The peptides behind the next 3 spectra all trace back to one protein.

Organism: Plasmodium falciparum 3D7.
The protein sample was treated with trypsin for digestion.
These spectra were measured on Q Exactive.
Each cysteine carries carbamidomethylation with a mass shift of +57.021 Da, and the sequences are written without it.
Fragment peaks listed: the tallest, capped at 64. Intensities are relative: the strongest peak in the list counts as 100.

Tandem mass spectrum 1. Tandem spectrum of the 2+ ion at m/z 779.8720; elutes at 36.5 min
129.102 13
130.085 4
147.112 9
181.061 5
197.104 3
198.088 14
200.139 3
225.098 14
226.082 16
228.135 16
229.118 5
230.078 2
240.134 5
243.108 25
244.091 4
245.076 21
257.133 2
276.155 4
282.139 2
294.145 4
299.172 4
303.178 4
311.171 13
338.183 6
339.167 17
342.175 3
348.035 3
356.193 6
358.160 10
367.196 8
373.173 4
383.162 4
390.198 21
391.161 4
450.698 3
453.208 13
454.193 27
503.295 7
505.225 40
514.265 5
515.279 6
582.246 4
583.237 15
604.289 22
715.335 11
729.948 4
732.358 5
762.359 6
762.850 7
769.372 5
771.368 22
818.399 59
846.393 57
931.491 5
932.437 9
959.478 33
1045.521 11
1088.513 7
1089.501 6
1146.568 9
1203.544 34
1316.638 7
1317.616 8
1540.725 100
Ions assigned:
129.102 y1-H2O
130.085 y1-NH3
147.112 y1
200.139 int. NL-CO
225.098 b2-H2O
226.082 b2-NH3
228.135 int. NL
229.118 int. LD
230.078 int. DN
243.108 b2
244.091 int. NE
245.076 int. DE
276.155 y2
338.183 b3-H2O
339.167 b3-NH3
342.175 int. NQV
356.193 b3
358.160 int. LDE
373.173 y3-NH3
390.198 y3
453.208 b4-H2O
454.193 b4-NH3
505.225 y4
582.246 b5-H2O
583.237 b5-NH3
604.289 y5
732.358 y6
846.393 y7
959.478 y8
1088.513 y9
1203.544 y10
1316.638 y11
ID: QNLDEINQVDNEK
Reliability: 0.99

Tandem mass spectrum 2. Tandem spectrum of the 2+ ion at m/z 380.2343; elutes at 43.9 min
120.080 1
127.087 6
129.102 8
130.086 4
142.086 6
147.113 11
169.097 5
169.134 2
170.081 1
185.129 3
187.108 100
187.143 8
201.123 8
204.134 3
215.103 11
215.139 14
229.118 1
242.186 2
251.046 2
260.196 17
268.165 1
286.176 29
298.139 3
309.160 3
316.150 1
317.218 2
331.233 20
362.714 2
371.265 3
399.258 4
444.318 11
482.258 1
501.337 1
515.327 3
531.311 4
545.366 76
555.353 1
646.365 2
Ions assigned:
129.102 y1-H2O
130.086 y1-NH3
147.113 y1
185.129 int. LA
187.108 a2
187.143 int. TL-CO
201.123 int. VT
215.103 b2
215.139 int. TL
242.186 y2-H2O
260.196 y2
268.165 int. TLA-H2O
286.176 int. TLA
298.139 b3-H2O
316.150 b3
331.233 y3
399.258 int. TLAL
444.318 y4
482.258 b5-H2O
545.366 y5
ID: DVTLALK
Reliability: 0.95

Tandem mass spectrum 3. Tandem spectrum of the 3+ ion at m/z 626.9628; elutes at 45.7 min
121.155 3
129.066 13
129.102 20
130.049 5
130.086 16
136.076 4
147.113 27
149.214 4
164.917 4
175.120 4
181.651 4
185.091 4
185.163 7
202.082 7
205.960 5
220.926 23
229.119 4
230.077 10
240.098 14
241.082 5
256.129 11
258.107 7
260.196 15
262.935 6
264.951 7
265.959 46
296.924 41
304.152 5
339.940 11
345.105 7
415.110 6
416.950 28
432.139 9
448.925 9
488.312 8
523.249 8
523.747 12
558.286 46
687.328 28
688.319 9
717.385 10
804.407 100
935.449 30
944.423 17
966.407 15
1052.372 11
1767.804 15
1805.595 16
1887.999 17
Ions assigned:
129.102 y1-H2O
130.086 y1-NH3
147.113 y1
202.082 int. SN
229.119 int. DI
230.077 int. ND
240.098 int. EQ-H2O
258.107 int. EQ
260.196 y2
345.105 int. NDD
488.312 y4
523.249 y9-H2O++
523.747 y9-NH3++
558.286 b5
687.328 b6
804.407 y7
935.449 y8
944.423 b8
ID: KNDSLEEQMSNDDIIK
Reliability: 0.99

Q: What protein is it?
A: Heptatricopeptide repeat and RAP domain-containing protein, putative (PF3D7_0105200, Q8I289).

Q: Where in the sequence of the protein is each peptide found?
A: KNDSLEEQMSNDDIIK (67-82), DVTLALK (250-256), QNLDEINQVDNEK (547-559).

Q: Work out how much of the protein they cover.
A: The peptides include 36 of the 568 residues of the protein (6%).